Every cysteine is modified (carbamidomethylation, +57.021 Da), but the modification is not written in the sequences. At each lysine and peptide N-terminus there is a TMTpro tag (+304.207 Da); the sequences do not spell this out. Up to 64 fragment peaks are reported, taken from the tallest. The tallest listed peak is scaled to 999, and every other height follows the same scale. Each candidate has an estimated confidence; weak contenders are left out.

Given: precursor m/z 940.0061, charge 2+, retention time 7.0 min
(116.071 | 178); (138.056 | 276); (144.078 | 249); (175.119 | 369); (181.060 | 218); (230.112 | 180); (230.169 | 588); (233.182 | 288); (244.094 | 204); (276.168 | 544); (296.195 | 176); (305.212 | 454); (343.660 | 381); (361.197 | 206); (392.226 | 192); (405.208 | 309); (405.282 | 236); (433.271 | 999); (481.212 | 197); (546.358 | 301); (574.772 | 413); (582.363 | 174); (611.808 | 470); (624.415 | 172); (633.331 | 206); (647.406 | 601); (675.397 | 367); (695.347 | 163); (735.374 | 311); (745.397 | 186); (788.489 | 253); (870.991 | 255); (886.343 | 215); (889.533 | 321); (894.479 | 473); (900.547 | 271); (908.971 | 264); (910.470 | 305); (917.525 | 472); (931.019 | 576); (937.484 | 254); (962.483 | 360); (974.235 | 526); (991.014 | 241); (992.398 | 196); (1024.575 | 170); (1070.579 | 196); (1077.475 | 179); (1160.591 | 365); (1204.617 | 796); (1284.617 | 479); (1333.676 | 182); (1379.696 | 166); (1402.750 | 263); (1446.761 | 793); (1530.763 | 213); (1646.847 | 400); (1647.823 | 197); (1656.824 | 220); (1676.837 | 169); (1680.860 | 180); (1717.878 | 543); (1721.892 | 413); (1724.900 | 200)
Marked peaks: 175.119 = y1, 276.168 = y2, 305.212 = whole tag, 405.208 = y3, 405.282 = a1, 433.271 = b1, 546.358 = b2, 647.406 = a3, 675.397 = b3, 735.374 = y6, 788.489 = b4, 889.533 = a5, 917.525 = b5, 931.019 = p-H2O^2, 962.483 = y8, 1204.617 = y10, 1333.676 = y11, 1446.761 = y12
Best hit: QLELENLTTQETR (0.99)
Modifications: only the fixed ones | Formula: C73[13C]7H136N20[15N]2O29 | Monoisotopic mass: 1878.0019 Da | Mass error: -2.3 ppm | Intensity explained: 40% | Precursor neutral mass: 1877.998 Da | Residues whose order the peaks leave open: N6-L7, T8-Q10

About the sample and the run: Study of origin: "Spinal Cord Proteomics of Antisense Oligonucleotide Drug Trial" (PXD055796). Species sampled: Homo sapiens. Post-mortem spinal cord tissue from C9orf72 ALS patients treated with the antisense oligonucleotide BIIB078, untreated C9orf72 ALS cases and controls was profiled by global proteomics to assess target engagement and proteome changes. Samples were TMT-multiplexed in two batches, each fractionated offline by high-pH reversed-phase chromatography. Experimental condition: run type: fraction series; material: spinal cord tissue; extract: high-pH reversed-phase peptide fraction; fraction: 57. The protein sample was treated with trypsin for digestion. Fragmentation: HCD; instrument: Orbitrap Astral.